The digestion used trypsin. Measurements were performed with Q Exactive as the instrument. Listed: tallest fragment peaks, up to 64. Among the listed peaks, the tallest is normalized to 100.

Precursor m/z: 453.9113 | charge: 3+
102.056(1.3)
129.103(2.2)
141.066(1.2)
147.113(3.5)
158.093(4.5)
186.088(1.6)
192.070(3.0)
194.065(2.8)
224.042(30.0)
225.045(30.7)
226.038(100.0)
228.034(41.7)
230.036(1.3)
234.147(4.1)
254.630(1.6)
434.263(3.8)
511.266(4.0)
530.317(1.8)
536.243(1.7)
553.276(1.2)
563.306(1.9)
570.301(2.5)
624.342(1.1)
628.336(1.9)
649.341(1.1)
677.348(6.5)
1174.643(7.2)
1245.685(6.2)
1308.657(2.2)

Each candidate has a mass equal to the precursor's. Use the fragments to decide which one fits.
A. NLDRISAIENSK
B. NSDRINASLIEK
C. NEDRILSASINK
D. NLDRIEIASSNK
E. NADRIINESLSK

NADRIINESLSK, listed as E. Matched ions (b and y): 3 for A, 2 for B, 2 for C, 2 for D and 10 for E.

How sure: 0.99
Assignments: {"147.11": "y1", "234.15": "y2", "434.26": "y4", "563.31": "y5", "677.35": "y6", "530.32": "y9^2", "1174.64": "y10", "1245.69": "y11", "186.09": "b2", "570.30": "b5", "129.10": "y1-H2O", "553.28": "b5-NH3", "158.09": "a2", "102.06": "imm(E)"}